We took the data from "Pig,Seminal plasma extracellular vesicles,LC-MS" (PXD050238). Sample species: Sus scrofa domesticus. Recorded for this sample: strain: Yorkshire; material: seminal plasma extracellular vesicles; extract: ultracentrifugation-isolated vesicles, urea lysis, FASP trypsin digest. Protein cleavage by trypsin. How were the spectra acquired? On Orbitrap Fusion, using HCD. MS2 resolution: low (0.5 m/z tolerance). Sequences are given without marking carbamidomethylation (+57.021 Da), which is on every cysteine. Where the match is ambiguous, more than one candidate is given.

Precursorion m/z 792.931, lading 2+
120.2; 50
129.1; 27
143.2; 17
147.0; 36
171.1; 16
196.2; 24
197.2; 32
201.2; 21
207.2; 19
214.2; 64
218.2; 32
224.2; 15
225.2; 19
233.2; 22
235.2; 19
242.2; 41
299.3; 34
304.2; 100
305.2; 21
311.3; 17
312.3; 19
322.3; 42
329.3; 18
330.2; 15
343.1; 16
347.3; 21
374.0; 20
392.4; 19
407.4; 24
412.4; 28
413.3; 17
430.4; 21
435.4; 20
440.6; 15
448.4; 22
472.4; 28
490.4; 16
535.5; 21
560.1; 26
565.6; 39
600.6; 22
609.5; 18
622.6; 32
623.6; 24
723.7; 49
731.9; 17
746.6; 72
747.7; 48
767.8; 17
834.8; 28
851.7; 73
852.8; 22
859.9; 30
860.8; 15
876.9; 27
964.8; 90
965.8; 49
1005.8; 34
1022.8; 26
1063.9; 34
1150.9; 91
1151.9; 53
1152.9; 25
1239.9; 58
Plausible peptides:
#1 SSFISVLQTSSTSLK | 0.99
Molecular formula: C69H117N17O25; Calculated mass: 1583.8407 Da; Cleavages seen: 9 of 14; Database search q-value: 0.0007
Annotated peaks: 448.4 = y4+, 535.5 = y5+ +S, 622.6 = y6+ +S, 723.7 = y7+ +T, 851.7 = y8+ +Q, 964.8 = y9+ +L, 1063.9 = y10+ +V, 1150.9 = y11+ +S, 322.3 = b3+ +SSF, 435.4 = b4+ +I, 1022.8 = a10+, 834.8 = a8+ or y8-NH3+, 120.2 = immonium F, 852.8 = y8+ isotope, 965.8 = y9+ isotope, 1151.9 = y11+ isotope